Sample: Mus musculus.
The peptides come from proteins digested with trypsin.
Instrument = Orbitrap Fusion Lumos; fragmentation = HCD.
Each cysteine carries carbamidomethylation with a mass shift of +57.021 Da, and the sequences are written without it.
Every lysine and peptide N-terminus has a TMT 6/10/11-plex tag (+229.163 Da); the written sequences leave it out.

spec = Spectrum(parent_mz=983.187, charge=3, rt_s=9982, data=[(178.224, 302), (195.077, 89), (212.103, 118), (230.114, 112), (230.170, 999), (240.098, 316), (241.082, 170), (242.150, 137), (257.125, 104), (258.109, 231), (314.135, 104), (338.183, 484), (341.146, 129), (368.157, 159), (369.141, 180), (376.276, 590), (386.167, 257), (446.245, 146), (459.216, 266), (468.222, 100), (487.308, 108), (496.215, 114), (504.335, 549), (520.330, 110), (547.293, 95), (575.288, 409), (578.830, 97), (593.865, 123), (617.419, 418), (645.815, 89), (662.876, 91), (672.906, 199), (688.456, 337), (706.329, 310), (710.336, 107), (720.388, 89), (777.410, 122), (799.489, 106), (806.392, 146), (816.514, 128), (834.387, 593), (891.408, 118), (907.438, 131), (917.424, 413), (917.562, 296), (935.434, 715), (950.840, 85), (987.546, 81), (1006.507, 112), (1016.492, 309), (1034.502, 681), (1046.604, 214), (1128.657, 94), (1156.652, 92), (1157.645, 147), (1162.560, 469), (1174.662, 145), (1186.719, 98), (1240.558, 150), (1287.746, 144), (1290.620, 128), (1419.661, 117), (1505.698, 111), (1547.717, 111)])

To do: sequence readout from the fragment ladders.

A neutral mass of 2946.539 Da follows from the precursor at m/z 983.187 with charge 3+.

Stepping through the y ions from the C-terminus, beginning from water plus a proton (19.018):
y1 376.276: +357.258 = K(+229.16)
y2 504.335: +128.059 = Q
y3 617.419: +113.084 = L/I
y4 688.456: +71.037 = A
y5 816.514: +128.058 = Q
y6 917.562: +101.048 = T
y7 1046.604: +129.042 = E
y8 1174.662: +128.058 = Q
y9 1287.746: +113.084 = L/I
Subtract the last y ion from the whole peptide (MH+): 1659.80 = an open gap

Here is the b series, read from the N-terminus and starting from a proton (1.007):
b2 446.245: +445.238 = a gap (could be D + T, or E + S, after taking off the terminal +229.16, in either order)
b3 575.288: +129.043 = E
b4 706.329: +131.041 = M
b5 834.387: +128.058 = Q
b6 935.434: +101.047 = T
b7 1034.502: +99.068 = V
b8 1162.560: +128.058 = Q
b9 1290.620: +128.060 = Q
b10 1419.661: +129.041 = E
b11 1547.717: +128.056 = Q

Across the two ladders, b 1547.717 to the complement of y 1287.746: 113.09 = L/I

Combined: <gap 445.238>EMQTVQQEQLLQETQALQK. These steps give only the mass of each gap. Each L may be isoleucine.

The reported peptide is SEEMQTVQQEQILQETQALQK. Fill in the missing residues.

- [+229.1629]-SE: calculated 445.238, observed 445.238
Its calculated mass is 2946.537 Da, and the precursor gives 2946.539.

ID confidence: 99%
Annotation: 212.103: QT-H2O internal, 230.114: QT internal, 230.170: whole tag, 240.098: QE-H2O internal, 242.150: QI internal, 257.125: QQ internal, 258.109: QE internal, 368.157: QQE-H2O internal, 376.276: y1, 386.167: QQE internal, 446.245: b2, 487.308: y2-NH3, 504.335: y2, 547.293: a3, 575.288: b3, 578.830: y8-H2O++, 617.419: y3, 688.456: y4, 706.329: b4, 799.489: y5-NH3, 806.392: a5, 816.514: y5, 834.387: b5, 907.438: a6, 917.424: b6-H2O, 917.562: y6, 935.434: b6, 1006.507: a7, 1016.492: b7-H2O, 1034.502: b7, 1046.604: y7, 1156.652: y8-H2O, 1157.645: y8-NH3, 1162.560: b8, 1174.662: y8, 1287.746: y9, 1290.620: b9, 1419.661: b10, 1547.717: b11